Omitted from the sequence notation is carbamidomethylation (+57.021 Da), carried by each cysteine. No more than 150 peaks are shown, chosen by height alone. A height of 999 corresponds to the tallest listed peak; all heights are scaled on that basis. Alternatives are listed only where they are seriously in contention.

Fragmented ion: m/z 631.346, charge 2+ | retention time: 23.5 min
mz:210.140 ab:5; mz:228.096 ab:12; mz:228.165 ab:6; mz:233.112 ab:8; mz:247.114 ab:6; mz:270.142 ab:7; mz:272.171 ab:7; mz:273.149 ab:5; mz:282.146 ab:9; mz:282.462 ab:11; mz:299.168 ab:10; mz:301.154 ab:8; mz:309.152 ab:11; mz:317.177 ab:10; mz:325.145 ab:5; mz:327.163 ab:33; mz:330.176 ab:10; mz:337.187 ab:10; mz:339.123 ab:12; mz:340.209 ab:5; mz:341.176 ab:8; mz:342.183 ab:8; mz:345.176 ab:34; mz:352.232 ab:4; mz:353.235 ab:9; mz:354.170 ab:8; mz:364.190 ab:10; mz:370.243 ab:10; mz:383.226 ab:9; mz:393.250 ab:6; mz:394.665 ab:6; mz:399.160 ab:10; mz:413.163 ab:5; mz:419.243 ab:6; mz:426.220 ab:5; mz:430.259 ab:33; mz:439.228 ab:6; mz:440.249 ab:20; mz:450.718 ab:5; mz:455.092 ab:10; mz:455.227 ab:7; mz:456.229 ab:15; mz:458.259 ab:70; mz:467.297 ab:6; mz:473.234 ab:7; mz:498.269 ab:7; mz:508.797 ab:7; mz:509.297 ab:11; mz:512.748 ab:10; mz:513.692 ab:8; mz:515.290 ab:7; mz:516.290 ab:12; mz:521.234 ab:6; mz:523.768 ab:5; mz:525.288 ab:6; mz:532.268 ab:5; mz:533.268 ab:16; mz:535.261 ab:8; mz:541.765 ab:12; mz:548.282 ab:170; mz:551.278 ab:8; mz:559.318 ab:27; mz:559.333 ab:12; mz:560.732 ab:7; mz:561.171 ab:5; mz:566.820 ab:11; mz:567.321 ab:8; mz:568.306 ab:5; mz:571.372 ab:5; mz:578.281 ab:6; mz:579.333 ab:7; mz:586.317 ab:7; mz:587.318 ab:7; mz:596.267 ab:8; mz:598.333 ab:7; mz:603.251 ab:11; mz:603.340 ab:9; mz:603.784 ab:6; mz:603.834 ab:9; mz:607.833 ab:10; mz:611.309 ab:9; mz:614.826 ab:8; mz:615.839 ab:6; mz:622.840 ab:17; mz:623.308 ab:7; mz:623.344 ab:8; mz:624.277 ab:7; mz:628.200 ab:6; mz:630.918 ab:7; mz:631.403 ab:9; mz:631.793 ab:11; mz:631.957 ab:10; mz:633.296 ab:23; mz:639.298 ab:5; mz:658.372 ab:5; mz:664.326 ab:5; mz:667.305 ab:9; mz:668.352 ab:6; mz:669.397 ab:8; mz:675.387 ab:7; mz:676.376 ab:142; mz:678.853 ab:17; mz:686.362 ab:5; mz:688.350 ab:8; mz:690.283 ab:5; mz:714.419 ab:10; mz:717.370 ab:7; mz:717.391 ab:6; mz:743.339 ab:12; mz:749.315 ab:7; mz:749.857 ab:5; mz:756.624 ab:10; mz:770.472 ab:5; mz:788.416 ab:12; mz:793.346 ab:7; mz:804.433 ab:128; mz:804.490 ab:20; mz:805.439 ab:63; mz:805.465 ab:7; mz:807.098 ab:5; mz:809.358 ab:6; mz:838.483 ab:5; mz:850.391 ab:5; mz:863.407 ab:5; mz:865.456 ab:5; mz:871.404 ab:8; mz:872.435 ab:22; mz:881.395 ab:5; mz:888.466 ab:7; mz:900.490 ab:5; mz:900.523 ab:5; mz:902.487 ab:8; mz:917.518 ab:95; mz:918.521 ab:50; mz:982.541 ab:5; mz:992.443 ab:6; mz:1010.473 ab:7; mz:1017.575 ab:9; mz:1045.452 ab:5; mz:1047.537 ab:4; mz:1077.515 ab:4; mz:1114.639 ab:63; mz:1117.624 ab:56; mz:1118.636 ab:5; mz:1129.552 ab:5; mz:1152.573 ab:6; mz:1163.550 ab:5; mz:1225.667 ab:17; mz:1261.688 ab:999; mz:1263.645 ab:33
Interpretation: GSTVLQKPFRE
P(correct): 99%
Calculated monoisotopic mass: 1260.6826 Da; Bonds covered: 7 of 10; Order taken from the database: G1-S2, P8-R10
Peak annotations: 228.096 -> b3-H2O+ | 327.163 -> b4-H2O+ | 330.176 -> y5-NH3++ | 345.176 -> b4+ | 370.243 -> int(LQK) | 440.249 -> b5-H2O+ | 458.259 -> b5+ | 467.297 -> int(LQKP) | 508.797 -> y8++ | 548.282 -> y4+ | 559.318 -> y9++ | 568.306 -> b6-H2O+ | 586.317 -> b6+ | 622.840 -> precursor-NH3++ | 623.344 -> precursor-NH3++ isotope | 658.372 -> y5-H2O+ | 676.376 -> y5+ | 714.419 -> b7+ | 804.433 -> y6+ | 805.439 -> y6+ isotope | 900.490 -> y7-NH3+ | 917.518 -> y7+ | 918.521 -> y7+ isotope | 1114.639 -> b10+ | 1117.624 -> y9+ | 1118.636 -> y9+ isotope | 1261.688 -> precursor+

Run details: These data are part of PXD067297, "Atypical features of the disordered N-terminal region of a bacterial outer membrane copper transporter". The sample comes from Caulobacter vibrioides NA1000. Caulobacter vibrioides strains with mutated or truncated PcoB (outer membrane copper transporter) and PcoA were compared by proteomics of periplasmic/outer membrane fractions. The study asks how the PcoB N-terminal domain affects PcoA and PcoB abundance and stability. The sample: strain: NA1000; medium: PYE. The proteins underwent trypsin digestion. Recorded on timsTOF Pro.